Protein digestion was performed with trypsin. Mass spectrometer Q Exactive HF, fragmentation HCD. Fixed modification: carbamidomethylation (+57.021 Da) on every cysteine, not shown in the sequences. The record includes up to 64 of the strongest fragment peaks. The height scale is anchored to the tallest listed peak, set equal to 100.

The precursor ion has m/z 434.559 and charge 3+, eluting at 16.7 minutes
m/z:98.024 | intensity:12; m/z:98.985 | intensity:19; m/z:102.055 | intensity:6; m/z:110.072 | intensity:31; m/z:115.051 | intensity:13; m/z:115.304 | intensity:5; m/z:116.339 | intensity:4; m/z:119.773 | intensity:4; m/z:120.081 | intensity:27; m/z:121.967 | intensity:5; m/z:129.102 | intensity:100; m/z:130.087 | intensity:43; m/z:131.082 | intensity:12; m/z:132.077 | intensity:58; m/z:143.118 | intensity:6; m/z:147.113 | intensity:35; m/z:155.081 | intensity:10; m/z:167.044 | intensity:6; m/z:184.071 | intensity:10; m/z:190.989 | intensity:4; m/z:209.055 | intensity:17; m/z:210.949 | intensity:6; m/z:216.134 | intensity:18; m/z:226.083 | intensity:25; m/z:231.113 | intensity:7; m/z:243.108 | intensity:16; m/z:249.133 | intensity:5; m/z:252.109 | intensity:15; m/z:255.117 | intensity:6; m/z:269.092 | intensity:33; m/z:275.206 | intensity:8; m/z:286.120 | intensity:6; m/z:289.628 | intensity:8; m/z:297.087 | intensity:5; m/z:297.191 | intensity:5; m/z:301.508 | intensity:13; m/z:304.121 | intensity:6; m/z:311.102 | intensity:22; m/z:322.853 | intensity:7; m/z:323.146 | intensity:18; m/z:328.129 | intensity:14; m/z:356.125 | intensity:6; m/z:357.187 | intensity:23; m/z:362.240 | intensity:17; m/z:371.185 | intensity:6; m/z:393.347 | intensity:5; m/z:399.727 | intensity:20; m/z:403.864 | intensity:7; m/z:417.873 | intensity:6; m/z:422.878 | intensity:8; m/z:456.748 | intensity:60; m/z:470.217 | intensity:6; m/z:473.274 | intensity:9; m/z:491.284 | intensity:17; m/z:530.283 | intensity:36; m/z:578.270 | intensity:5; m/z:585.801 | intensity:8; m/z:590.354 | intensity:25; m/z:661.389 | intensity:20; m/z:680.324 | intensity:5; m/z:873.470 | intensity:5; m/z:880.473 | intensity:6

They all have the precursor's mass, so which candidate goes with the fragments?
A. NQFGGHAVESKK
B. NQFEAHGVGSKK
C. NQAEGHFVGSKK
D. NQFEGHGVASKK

A, that is, NQFGGHAVESKK. How many b and y ions match? 10 for A, 7 for B, 6 for C and 7 for D.

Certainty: 99%
Fragment ions: 102.055 = immonium E; 110.072 = immonium H; 115.051 = internal GG; 120.081 = immonium F; 129.102 = y_1-H2O; 130.087 = y_1-NH3; 147.113 = y_1; 216.134 = internal SK; 226.083 = b_2-NH3; 243.108 = b_2; 252.109 = internal GGH; 275.206 = y_2; 323.146 = internal GGHA; 362.240 = y_3; 399.727 = y_7++; 456.748 = y_9++; 473.274 = y_4-H2O; 491.284 = y_4; 530.283 = y_10++; 585.801 = y_11-NH3++; 590.354 = y_5; 661.389 = y_6